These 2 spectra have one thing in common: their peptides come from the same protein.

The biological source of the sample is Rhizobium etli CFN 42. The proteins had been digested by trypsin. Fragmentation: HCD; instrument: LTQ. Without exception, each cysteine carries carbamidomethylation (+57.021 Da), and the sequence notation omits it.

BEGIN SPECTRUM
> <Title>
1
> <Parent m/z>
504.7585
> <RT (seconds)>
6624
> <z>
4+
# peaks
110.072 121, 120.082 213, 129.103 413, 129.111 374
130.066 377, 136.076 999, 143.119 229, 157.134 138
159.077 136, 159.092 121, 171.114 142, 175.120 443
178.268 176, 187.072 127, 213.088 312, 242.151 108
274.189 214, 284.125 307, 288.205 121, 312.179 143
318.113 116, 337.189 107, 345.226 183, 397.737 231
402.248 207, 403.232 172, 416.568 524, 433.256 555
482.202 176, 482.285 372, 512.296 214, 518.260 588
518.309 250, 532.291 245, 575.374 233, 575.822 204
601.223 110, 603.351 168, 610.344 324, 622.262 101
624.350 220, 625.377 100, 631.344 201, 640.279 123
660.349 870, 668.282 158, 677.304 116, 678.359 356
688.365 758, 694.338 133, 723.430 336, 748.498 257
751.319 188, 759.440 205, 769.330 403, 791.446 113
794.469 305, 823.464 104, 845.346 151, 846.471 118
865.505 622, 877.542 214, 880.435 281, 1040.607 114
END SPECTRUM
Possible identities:
1) GESHAWTPDAVAALQHAVR [0.99]
Matched peaks: 865.51: y8; 433.26: y8++; 416.57: y12+++; 175.12: y1; 769.33: b7; 482.29: y4; 723.43: y6; 610.34: y5; 284.13: int. PDA; 794.47: y7; 518.31: y10++; 397.74: y7++; 624.35: y12++; 274.19: y2; 575.82: y11++; 751.32: b7-H2O; 345.23: y3; 482.20: b5; 668.28: b6; 159.08: a2; 187.07: b2; 159.09: imm. W; 110.07: imm. H; 242.15: int. AVA

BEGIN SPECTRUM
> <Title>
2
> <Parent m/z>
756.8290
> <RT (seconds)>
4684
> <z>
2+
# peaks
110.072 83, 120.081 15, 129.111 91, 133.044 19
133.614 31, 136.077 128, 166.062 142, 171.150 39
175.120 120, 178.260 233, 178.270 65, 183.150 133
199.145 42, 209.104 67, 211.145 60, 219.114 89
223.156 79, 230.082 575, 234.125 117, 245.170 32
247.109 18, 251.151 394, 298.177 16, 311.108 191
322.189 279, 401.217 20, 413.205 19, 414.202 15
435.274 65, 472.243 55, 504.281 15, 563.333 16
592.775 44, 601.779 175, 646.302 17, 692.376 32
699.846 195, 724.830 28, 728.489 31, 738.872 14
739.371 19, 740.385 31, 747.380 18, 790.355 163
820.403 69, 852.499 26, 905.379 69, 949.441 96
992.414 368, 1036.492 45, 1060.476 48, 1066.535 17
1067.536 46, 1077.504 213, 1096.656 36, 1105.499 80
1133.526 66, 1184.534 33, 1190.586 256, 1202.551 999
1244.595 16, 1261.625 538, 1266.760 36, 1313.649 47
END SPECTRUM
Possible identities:
1) YM[Oxidation]PLSDGSMNPER [0.99]
Matched peaks: 1202.55: y11; 992.41: y9; 311.11: b2; 601.78: y11++; 790.36: y7; 136.08: imm. Y; 175.12: y1; 1105.50: y10; 905.38: y8; 592.78: y11-H2O++; 1184.53: y11-H2O; 724.83: precursor-CH4SO++; 401.22: y3; 413.21: int. PLSD; 247.11: b2-CH4SO; 646.30: y5; 298.18: int. PLS

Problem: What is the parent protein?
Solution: Glutamate synthase [NADPH] large chain (gltB, Q2K4B4).